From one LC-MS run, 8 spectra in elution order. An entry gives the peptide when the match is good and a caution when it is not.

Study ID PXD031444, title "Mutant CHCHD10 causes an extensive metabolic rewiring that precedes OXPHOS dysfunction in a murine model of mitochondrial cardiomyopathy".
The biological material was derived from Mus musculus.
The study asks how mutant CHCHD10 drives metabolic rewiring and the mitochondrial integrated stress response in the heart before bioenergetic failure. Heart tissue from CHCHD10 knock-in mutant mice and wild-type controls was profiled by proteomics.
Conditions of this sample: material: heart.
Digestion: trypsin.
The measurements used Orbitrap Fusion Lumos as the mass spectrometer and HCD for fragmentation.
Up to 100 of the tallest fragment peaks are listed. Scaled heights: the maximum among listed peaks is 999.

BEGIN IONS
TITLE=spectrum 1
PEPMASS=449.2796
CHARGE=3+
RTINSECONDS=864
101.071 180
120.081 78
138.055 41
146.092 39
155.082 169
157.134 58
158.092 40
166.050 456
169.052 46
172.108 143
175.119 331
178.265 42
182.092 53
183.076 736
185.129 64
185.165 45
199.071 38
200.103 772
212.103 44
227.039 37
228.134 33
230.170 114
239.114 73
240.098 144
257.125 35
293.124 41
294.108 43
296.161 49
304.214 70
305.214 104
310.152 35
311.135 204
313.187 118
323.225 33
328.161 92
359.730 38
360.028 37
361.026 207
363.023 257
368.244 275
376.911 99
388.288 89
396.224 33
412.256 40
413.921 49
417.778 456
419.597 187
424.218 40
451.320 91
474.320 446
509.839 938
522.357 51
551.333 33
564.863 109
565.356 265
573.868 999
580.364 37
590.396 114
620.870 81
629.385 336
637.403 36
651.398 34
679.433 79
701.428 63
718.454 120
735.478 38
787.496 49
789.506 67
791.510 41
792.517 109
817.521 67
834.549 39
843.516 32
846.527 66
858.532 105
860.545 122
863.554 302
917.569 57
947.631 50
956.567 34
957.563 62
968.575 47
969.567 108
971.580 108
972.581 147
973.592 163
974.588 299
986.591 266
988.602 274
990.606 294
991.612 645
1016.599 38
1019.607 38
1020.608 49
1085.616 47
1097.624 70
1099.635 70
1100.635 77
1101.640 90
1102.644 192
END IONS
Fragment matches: y1 175.12 | y2²⁺ 304.21 | y3 735.48 | y3²⁺ 368.24 | y4 834.55 | y4²⁺ 417.78 | y5 947.63 | y5²⁺ 474.32 | y6²⁺ 509.84 | y7²⁺ 573.87 | b2 200.10 | b3 328.16 | y1-NH3 158.09 | y2-NH3 590.40 | y3-NH3 718.45 | y3-NH3²⁺ 359.73 | y4-NH3 817.52 | y7-NH3²⁺ 565.36 | y8-NH3²⁺ 629.39 | b2-H2O 182.09 | b2-NH3 183.08 | b3-H2O 310.15 | b3-NH3 311.14 | a2 172.11 | int. AL-CO 157.13 | int. AL 185.13 | int. VQ 228.13 | int. QQ 257.13 | int. QAL 313.19 | int. QALV 412.26 | immonium Q 101.07 | tag ion 305.21
Sequence: AQQALVQK(+304.21)R
Chance of being right: 0.99
Modifications: a TMTpro tag on K8
Molecular formula: C52[13C]7H105N17[15N]2O16
Precursor mass error: +0.6 ppm
Explained intensity: 50%
Source protein: ATP synthase peripheral stalk subunit b, mitochondrial (Atp5pb, Q9CQQ7)
Protein positions: 155-163
Measured neutral mass: 1344.817 Da

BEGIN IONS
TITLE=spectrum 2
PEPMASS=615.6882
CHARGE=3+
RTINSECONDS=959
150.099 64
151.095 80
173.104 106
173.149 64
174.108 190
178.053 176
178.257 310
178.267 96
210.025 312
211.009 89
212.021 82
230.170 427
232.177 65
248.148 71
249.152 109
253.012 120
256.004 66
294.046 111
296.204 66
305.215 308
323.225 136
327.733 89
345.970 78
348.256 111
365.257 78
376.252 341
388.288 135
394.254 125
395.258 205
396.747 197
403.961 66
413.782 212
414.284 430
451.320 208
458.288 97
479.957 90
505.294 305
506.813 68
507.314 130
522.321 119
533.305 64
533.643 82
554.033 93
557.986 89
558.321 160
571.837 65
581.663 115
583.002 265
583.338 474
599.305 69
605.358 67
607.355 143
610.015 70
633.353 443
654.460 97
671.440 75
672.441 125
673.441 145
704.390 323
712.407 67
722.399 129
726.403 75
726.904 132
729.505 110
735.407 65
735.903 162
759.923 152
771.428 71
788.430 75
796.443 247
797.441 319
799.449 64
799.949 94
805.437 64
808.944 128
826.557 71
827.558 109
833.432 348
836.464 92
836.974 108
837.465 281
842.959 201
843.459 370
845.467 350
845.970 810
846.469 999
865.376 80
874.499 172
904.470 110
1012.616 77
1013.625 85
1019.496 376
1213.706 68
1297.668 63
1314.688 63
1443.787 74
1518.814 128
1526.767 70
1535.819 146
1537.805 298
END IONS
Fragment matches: no ion series assigned
Sequence: no confident match
Measured neutral mass: 1844.043 Da

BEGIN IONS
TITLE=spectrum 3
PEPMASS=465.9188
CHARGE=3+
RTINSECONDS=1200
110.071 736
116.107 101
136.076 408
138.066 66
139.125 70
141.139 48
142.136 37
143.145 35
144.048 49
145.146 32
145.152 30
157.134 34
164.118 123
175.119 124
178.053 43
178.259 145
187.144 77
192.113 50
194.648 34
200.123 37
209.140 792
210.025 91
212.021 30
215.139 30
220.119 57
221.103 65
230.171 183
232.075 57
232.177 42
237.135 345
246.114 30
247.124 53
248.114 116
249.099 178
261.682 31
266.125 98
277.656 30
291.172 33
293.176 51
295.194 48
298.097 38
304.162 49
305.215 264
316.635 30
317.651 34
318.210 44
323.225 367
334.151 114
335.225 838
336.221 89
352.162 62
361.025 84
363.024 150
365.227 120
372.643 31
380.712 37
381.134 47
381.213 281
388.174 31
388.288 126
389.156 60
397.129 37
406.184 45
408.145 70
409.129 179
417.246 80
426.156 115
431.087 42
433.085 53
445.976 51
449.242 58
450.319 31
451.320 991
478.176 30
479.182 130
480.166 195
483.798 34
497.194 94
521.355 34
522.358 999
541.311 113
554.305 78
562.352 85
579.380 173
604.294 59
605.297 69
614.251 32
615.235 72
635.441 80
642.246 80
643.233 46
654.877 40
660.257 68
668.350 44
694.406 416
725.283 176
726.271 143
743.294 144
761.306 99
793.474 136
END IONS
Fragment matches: y1 451.32 | y2 522.36 | y2²⁺ 261.68 | y3 635.44 | b2 266.13 | b3 426.16 | b4 497.19 | b4²⁺ 249.10 | b5 660.26 | b6 761.31 | b2-H2O 248.11 | b3-H2O 408.15 | b3-NH3 409.13 | b4-H2O 479.18 | b4-NH3 480.17 | b5-H2O 642.25 | b5-NH3 643.23 | b6-H2O 743.29 | b6-NH3²⁺ 372.64 | int. AYTI 449.24 | immonium H 110.07 | immonium Y 136.08 | tag ion 305.22
Sequence: QHC(+57.02)AYTIAK(+304.21)
Chance of being right: 0.99
Modifications: carbamidomethylation on C3 and a TMTpro tag on K9
Molecular formula: C55[13C]7H99N15[15N]2O17S
Precursor mass error: +3.2 ppm
Explained intensity: 40%
Measured neutral mass: 1394.735 Da

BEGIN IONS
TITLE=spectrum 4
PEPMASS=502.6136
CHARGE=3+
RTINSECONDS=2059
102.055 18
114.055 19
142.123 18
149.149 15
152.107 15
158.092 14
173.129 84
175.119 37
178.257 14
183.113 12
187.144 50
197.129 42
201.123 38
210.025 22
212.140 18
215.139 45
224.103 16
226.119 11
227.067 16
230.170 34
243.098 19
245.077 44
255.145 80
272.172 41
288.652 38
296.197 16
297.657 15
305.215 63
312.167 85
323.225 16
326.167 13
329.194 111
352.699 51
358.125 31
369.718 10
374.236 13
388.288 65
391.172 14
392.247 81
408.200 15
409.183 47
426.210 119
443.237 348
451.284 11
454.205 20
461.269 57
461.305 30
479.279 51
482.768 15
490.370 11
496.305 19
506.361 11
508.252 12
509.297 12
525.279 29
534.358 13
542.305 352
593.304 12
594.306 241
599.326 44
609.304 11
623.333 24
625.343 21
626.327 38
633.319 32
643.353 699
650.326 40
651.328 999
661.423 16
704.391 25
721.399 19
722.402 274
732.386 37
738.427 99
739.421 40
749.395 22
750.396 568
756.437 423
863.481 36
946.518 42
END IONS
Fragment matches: y1 175.12 | y2 272.17 | y3 329.19 | y4 443.24 | y5 542.31 | y6 643.35 | y7 756.44 | b1 392.25 | b2 479.28 | b3 594.31 | b4 651.33 | b5 750.40 | b6 863.48 | y1-NH3 158.09 | y2-NH3 255.15 | y3-NH3 312.17 | y4-NH3 426.21 | y5-NH3 525.28 | y6-H2O 625.34 | y6-NH3 626.33 | y7-H2O 738.43 | y7-H2O²⁺ 369.72 | b2-H2O 461.27 | b4-H2O 633.32 | b5-H2O 732.39 | b7-H2O 946.52 | a2 451.28 | a4 623.33 | a5 722.40 | int. TV-CO 173.13 | int. TV-H2O 183.11 | int. LT-CO 187.14 | int. LT-H2O 197.13 | int. TV 201.12 | int. LT 215.14 | tag ion 305.22
Sequence: (+304.21)-SSDGVLTVNGPR
Chance of being right: 0.99
Modifications: a TMTpro tag on the N-terminus
Molecular formula: C57[13C]7H109N17[15N]2O22
Precursor mass error: +1.3 ppm
Explained intensity: 84%
Source protein: Alpha-crystallin B chain (Cryab, P23927)
Protein positions: 138-149
Measured neutral mass: 1504.819 Da

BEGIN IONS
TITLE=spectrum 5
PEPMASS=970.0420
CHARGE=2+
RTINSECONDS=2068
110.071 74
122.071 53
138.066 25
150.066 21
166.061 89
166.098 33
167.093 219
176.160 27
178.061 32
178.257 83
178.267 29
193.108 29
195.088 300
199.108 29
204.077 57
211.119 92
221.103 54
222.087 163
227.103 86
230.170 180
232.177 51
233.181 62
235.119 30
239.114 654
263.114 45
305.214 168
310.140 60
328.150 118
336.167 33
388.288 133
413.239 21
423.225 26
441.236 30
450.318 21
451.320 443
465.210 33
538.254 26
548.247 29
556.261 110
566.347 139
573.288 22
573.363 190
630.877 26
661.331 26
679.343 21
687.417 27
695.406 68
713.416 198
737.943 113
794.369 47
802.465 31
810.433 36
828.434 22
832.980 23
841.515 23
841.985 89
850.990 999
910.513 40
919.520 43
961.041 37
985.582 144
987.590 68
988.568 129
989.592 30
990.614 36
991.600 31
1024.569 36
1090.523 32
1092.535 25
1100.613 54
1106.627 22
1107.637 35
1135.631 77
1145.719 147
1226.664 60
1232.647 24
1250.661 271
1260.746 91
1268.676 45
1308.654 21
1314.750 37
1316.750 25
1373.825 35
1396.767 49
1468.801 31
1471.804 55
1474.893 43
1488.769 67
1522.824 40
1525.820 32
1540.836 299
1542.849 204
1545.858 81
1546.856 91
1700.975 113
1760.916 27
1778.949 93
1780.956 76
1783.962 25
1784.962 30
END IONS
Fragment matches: y1 451.32 | y2 566.35 | y3 713.42 | y4 1145.72 | y5 1260.75 | y5²⁺ 630.88 | y6 1373.83 | y6²⁺ 687.42 | y7²⁺ 737.94 | y8²⁺ 802.47 | y9 1700.98 | y9²⁺ 850.99 | y10²⁺ 919.52 | b2 239.11 | b3 336.17 | b4 465.21 | b6 679.34 | b7 794.37 | b8 1226.66 | b10 1488.77 | y3-H2O 695.41 | y9-H2O²⁺ 841.99 | y10-H2O²⁺ 910.51 | b2-H2O 221.10 | b5-H2O 548.25 | b6-H2O 661.33 | a2 211.12 | prec-H2O²⁺ 961.04 | int. PE-CO 199.11 | int. PE 227.10 | int. HP 235.12 | int. PET-H2O 310.14 | int. PET 328.15 | int. PETL 441.24 | int. PETLD 556.26 | int. DK(+304.21)FD 810.43 | int. PETLDK(+304.21) 988.57 | immonium H 110.07 | tag ion 305.21
Sequence: THPETLDK(+304.21)FDK(+304.21)
Chance of being right: 0.99
Modifications: a TMTpro tag on K8 and a TMTpro tag on K11
Molecular formula: C75[13C]14H141N17[15N]4O26
Precursor mass error: -0.7 ppm
Explained intensity: 52%
Source protein: Myoglobin (Mb, P04247)
Protein positions: 36-46
Measured neutral mass: 1938.069 Da

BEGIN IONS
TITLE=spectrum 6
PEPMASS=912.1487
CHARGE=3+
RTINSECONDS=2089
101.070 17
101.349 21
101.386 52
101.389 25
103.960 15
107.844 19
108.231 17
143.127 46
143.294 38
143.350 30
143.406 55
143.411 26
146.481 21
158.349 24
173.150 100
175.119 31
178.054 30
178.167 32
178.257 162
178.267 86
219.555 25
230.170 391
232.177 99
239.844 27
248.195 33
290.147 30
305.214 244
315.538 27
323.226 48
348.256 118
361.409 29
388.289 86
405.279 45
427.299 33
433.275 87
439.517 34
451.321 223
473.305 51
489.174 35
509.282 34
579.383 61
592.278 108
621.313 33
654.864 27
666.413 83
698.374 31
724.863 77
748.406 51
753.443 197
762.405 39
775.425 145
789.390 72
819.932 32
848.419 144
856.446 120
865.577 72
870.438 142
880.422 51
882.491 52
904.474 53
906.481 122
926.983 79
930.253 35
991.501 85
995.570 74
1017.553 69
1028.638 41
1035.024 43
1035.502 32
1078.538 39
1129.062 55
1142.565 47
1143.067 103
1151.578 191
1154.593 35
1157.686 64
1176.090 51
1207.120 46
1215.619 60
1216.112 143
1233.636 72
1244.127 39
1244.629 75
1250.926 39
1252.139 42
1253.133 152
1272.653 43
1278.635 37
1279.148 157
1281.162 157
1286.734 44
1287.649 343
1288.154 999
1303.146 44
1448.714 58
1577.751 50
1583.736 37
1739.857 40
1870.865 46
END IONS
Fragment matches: y1 451.32 | y2 579.38 | y3 666.41 | y4 753.44 | y5 882.49 | y6 995.57 | y8 1233.64 | y10 1448.71 | y10²⁺ 724.86 | y11 1577.75 | y11²⁺ 789.39 | y14²⁺ 1151.58 | b1 433.28 | b2 865.58 | b3 1028.64 | b4 1157.69 | b5 1286.73 | b9 1739.86 | b9²⁺ 870.44 | b10²⁺ 926.98 | b11²⁺ 991.50 | b12²⁺ 1035.02 | b13²⁺ 1078.54 | b14²⁺ 1142.57 | y8-H2O 1215.62 | y14-NH3²⁺ 1143.07 | a1 405.28 | prec-NH3³⁺ 906.48 | immonium Q 101.07 | tag ion 305.21
Sequence: (+304.21)-QK(+304.21)YEESQSELESSQK(+304.21), carrying a sodium ion in place of a proton (+21.982 Da) at an undetermined site
Chance of being right: 0.90
Measured neutral mass: 2733.424 Da

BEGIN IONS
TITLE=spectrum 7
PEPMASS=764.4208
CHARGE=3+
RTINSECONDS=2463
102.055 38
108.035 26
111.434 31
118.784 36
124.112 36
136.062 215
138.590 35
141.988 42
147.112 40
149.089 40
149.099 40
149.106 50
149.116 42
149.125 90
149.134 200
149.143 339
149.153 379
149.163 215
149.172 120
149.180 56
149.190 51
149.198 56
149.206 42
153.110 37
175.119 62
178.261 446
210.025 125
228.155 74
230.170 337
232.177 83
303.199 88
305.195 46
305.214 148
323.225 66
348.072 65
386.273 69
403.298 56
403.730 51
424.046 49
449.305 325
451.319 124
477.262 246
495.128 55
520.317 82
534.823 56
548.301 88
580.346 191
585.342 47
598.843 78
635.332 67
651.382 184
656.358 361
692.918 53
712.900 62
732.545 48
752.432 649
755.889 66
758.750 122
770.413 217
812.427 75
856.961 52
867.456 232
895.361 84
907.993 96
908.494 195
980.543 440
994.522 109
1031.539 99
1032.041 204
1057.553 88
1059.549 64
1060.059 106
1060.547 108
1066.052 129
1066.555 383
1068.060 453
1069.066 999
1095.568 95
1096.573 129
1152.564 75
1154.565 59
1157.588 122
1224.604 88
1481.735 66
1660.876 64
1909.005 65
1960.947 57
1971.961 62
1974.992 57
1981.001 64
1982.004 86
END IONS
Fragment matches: y1 451.32 | y4 752.43 | y5 867.46 | y6 980.54 | y7 1095.57 | y8 1224.60 | y11²⁺ 907.99 | b2 477.26 | b3 548.30 | b4 635.33 | b6²⁺ 598.84 | b7²⁺ 656.36 | b8²⁺ 712.90 | b9²⁺ 770.41 | y2-H2O 580.35 | y3-H2O 651.38 | prec-NH3³⁺ 758.75 | immonium E 102.06 | tag ion 305.21 | y11²⁺ M+1 908.49 | y7 M+1 1096.57
Sequence: (+304.21)-GDASK(+304.21)EDIDT(-18.01)AM(+15.99)K(+304.21)
Chance of being right: 0.50
Alternatives: another sequence or form (prob. 0.50)
Measured neutral mass: 2290.241 Da

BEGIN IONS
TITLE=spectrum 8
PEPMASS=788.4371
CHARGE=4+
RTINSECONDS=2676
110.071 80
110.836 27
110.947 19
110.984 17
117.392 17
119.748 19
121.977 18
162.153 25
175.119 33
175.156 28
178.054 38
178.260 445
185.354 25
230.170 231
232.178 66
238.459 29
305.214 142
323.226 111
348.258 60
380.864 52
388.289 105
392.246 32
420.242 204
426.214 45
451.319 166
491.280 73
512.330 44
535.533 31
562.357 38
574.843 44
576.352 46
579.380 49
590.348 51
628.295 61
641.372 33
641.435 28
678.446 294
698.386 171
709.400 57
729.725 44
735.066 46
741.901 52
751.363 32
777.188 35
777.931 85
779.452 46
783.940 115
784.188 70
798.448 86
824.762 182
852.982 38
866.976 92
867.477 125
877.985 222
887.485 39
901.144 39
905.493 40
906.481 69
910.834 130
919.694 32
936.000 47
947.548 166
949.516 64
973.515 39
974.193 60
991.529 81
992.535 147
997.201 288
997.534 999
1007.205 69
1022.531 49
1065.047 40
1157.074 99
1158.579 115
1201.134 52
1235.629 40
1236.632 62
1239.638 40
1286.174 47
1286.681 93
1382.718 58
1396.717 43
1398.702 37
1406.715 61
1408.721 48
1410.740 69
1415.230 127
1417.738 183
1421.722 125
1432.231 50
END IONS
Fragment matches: y1 451.32 | y2 579.38 | y3 678.45 | y6 947.55 | y9²⁺ 709.40 | y10²⁺ 777.93 | y12²⁺ 877.99 | y18³⁺ 910.83 | b1 420.24 | b2 491.28 | b3 590.35 | b5²⁺ 576.35 | b7²⁺ 698.39 | b8²⁺ 741.90 | b9²⁺ 798.45 | b10²⁺ 866.98 | b13³⁺ 735.07 | b16²⁺ 1236.63 | b16³⁺ 824.76 | b17²⁺ 1286.17 | a1 392.25 | a3 562.36 | prec-NH3⁴⁺ 783.94 | immonium H 110.07 | tag ion 305.21 | prec-NH3⁴⁺ M+1 784.19 | b10²⁺ M+1 867.48 | b17²⁺ M+1 1286.68
Sequence: (+304.21)-DAVK(+304.21)EEDSLHWQRPGDVQK(+304.21) via the M+1 peak
Chance of being right: 0.99
Modifications: a TMTpro tag on the N-terminus, a TMTpro tag on K4 and a TMTpro tag on K19
Molecular formula: C120[13C]21H224N32[15N]6O42
Explained intensity: 37%
Source protein: Pregnancy zone protein (Pzp, Q61838)
Protein positions: 1185-1203
Measured neutral mass: 3149.719 Da (M+1 peak)